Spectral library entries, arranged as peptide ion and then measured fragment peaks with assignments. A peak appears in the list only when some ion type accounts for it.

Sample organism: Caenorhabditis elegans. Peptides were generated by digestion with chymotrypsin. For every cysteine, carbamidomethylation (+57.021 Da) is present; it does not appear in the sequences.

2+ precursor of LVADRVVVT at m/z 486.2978
- 102.055 74 <y1-H2O>
- 120.066 131 <y1>
- 185.165 685 <a2>
- 199.144 65 <VV internal>
- 201.124 66 <y2-H2O>
- 213.160 217 <b2>
- 219.134 68 <y2>
- 343.173 61 <ADR internal>
- 442.242 67 <VADR internal>
- 555.326 87 <b5>
- 573.373 122 <y5>
- 626.399 81 <a6>
- 654.395 228 <b6>
- 688.401 59 <y6>
- 725.468 193 <a7>
- 741.425 40 <y7-H2O>
- 753.462 333 <b7>
- 759.436 999 <y7>
- 824.536 99 <a8>
- 852.532 60 <b8>
- 858.506 143 <y8>
Assignment confidence: 0.99

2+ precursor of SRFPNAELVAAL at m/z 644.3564
- 115.086 30 <AA-CO internal>
- 120.080 24 <immonium F>
- 132.101 109 <y1>
- 143.081 70 <AA internal>
- 143.118 16 <VA-CO internal>
- 171.112 24 <VA internal>
- 185.165 26 <LV-CO internal>
- 201.087 18 <AE internal>
- 203.139 163 <y2>
- 213.159 29 <LV internal>
- 227.114 13 <b2-NH3>
- 242.149 19 <VAA internal>
- 274.176 20 <y3>
- 283.140 15 <PNA internal>
- 328.660 21 <b6-NH3++>
- 391.209 25 <b3>
- 393.183 60 <b7-NH3++>
- 498.766 14 <b9-H2O++>
- 507.773 48 <b9++>
- 525.268 15 <PNAEL internal>
- 543.289 20 <b10++>
- 602.305 36 <b5>
- 673.342 130 <b6>
- 774.391 51 <a7>
- 785.359 24 <b7-NH3>
- 802.384 774 <b7>
- 887.473 175 <a8>
- 897.457 25 <b8-H2O>
- 898.445 23 <b8-NH3>
- 915.468 999 <b8>
- 986.541 236 <a9>
- 1014.538 232 <b9>
- 1057.578 206 <a10>
- 1085.574 200 <b10>
- 1128.616 64 <a11>
- 1156.613 60 <b11>
Assignment confidence: 0.99

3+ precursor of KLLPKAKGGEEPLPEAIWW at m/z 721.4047
- 159.092 999 <immonium W>
- 205.097 229 <y1>
- 242.187 64 <b2>
- 298.140 572 <PEA internal>
- 327.276 53 <a3>
- 337.260 110 <b3-H2O>
- 355.271 230 <b3>
- 391.177 309 <y2>
- 411.225 87 <LPEA internal>
- 508.279 47 <PLPEA internal>
- 576.345 50 <b11++>
- 651.455 62 <b6>
- 1151.682 189 <b11>
- 1333.828 144 <a13>
- 1361.817 643 <b13>
- 1587.914 145 <b15>
- 1630.957 112 <a16>
- 1658.954 317 <b16>
- 1772.036 109 <b17>
Assignment confidence: 0.99

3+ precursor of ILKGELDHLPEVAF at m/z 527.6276
- 166.087 999 <y1>
- 199.181 260 <a2>
- 227.176 93 <b2>
- 237.124 233 <y2>
- 326.172 225 <PEV internal>
- 366.178 44 <LDH internal>
- 397.212 82 <PEVA internal>
- 428.253 51 <LKGE internal>
- 769.451 67 <b7>
- 878.514 119 <a8>
- 906.509 352 <b8>
- 991.599 135 <a9>
- 1001.585 30 <b9-H2O>
- 1019.594 350 <b9>
- 1217.692 44 <a11>
- 1245.691 286 <b11>
Assignment confidence: 0.99

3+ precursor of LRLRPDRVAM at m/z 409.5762
- 112.087 69 <immonium R-NH3>
- 150.059 372 <y1>
- 221.096 112 <y2>
- 253.166 530 <b2-NH3>
- 369.189 83 <RPD internal>
- 494.813 99 <b8-H2O++>
- 511.384 56 <a4>
- 522.353 229 <b4-NH3>
- 539.337 82 <b9++>
- 539.379 411 <b4>
- 591.293 109 <y5>
- 688.345 474 <y6>
- 734.433 112 <b6-NH3>
- 751.460 549 <b6>
- 879.566 90 <a7>
- 890.534 999 <b7-NH3>
- 907.560 345 <b7>
- 957.532 334 <y8>
- 989.606 299 <b8-NH3>
- 1060.640 222 <b9-NH3>
- 1096.606 581 <y9-NH3>
Assignment confidence: 0.99

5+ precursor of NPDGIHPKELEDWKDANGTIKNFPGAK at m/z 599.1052
- 159.092 426 <immonium W>
- 184.107 101 <a2>
- 195.077 211 <b2-NH3>
- 215.140 134 <TI internal>
- 218.150 109 <y2>
- 226.119 148 <PGA internal>
- 226.155 228 <PK internal>
- 243.134 100 <EL internal>
- 270.109 129 <PDG internal>
- 275.172 158 <y3>
- 308.172 179 <GIH internal>
- 355.199 199 <y4-NH3>
- 383.193 103 <PDGI internal>
- 423.199 119 <DGIH internal>
- 492.258 193 <HPKE internal>
- 519.294 355 <y5>
- 520.253 314 <PDGIH internal>
- 597.325 137 <PKELE internal>
- 633.337 999 <y6>
- 712.354 457 <PKELED internal>
- 761.432 969 <y7>
- 874.517 334 <y8>
- 1032.586 260 <y10>
- 1146.630 216 <y11>
- 1217.668 290 <y12>
- 1314.683 179 <y13-H2O>
- 1332.692 96 <y13>
- 1442.776 115 <y14-H2O>
- 1460.789 797 <y14>
- 1629.848 305 <y15-NH3>
- 1646.869 877 <y15>
- 1761.892 195 <y16>
- 2115.057 154 <y19-H2O>
- 2133.064 239 <y19>
- 2261.160 163 <y20>
- 2358.213 573 <y21>
- 2495.274 131 <y22>
Assignment confidence: 0.99